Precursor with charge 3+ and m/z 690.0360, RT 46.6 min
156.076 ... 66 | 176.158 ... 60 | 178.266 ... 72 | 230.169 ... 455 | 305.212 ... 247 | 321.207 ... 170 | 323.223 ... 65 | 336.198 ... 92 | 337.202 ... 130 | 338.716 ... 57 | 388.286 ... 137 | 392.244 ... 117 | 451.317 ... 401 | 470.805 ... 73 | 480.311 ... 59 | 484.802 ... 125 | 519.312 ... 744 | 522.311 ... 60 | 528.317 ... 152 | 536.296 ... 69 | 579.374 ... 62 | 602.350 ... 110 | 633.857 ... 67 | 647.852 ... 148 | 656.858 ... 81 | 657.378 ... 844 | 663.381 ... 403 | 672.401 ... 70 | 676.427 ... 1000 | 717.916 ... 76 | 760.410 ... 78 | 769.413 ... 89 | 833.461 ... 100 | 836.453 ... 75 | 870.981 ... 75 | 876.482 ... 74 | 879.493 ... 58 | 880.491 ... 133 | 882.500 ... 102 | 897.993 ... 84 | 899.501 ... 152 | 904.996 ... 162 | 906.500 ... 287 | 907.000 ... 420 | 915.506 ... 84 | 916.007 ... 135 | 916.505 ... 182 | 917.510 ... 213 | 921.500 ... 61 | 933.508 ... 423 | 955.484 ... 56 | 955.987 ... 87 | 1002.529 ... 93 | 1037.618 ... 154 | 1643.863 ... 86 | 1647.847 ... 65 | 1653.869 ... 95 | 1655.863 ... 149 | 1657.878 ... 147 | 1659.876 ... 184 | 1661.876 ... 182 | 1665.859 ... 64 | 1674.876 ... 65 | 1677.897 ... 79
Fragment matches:
676.427 → y3
657.378 → p-H3PO4+++
519.312 → b5-H3PO4++
933.508 → y5
451.317 → y1
305.212 → tag ion
1037.618 → b5-H3PO4
647.852 → b7-H3PO4++
484.802 → b4++
392.244 → b1
1002.529 → y6-H3PO4
760.410 → b9-H3PO4++
717.916 → y7-H3PO4++
836.453 → y4
536.296 → b3
579.374 → y2
338.716 → y3++
Rank 1: (tmtpro)-SGSK(tmtpro)S(ph)PC(cam)PQK(tmtpro) [99%]
Elemental formula: C67[13C]21H150N17[15N]6O28PS
Theoretical neutral mass: 2067.1006 Da
Precursor mass error: -7.0 ppm
Explained intensity: 44%
Bonds covered: 8 of 9
Order not fixed by the main ion series: G2-S3

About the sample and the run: Conditions of this sample: fraction: 6. The sample was digested using trypsin. Fragmentation: HCD.